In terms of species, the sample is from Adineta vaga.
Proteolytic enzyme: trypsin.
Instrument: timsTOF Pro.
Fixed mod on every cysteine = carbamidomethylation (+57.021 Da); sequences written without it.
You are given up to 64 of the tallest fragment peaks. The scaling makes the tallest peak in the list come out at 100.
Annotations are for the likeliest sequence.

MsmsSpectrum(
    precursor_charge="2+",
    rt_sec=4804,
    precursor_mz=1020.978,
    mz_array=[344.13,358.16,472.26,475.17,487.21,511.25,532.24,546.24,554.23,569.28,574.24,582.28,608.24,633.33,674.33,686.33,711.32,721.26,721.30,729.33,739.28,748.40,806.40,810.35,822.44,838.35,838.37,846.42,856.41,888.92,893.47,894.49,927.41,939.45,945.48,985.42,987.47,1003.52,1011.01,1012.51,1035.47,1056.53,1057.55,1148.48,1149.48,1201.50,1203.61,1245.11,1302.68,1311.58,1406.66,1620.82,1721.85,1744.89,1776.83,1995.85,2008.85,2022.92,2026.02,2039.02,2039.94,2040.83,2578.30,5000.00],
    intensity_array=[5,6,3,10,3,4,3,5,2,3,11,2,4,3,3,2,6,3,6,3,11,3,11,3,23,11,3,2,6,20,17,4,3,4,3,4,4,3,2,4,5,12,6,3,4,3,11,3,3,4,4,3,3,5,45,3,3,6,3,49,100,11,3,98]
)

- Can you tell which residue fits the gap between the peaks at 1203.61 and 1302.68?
  The spacing of 99.07 matches valine (V), whose residue mass is 99.07.

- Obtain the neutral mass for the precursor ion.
  2039.941 Da [(m/z − 1.00728) × 2].

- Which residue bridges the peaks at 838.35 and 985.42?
  Taking the difference yields 147.07, in agreement with phenylalanine (F), residue mass 147.07.

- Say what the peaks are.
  {"511.25": "y4", "822.44": "y7 +PTI", "893.47": "y8 +A", "1056.53": "y9 +Y", "1203.61": "y10 +F", "1302.68": "y11 +V", "1776.83": "y15", "888.92": "y15(2+)", "939.45": "y16(2+) +T", "608.24": "b5", "739.28": "b6 +M", "838.35": "b7 +V", "985.42": "b8 +F", "1148.48": "b9 +Y", "721.26": "b6-H2O", "1201.50": "b10-H2O", "810.35": "a7", "344.13": "PDM internal", "475.17": "PDMM internal", "574.24": "PDMMV internal", "721.30": "PDMMVF internal"}

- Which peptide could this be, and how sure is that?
  YTPDMMVFYAPTINSYK - 99%

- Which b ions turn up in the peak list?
  b5, b6, b7, b8 and b9.

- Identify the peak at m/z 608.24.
  m/z 608.24: b5, the first 5 residues (YTPDM), charge 1+.

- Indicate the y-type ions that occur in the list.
  y4, y7, y8, y9, y10, y11, y15 and y16.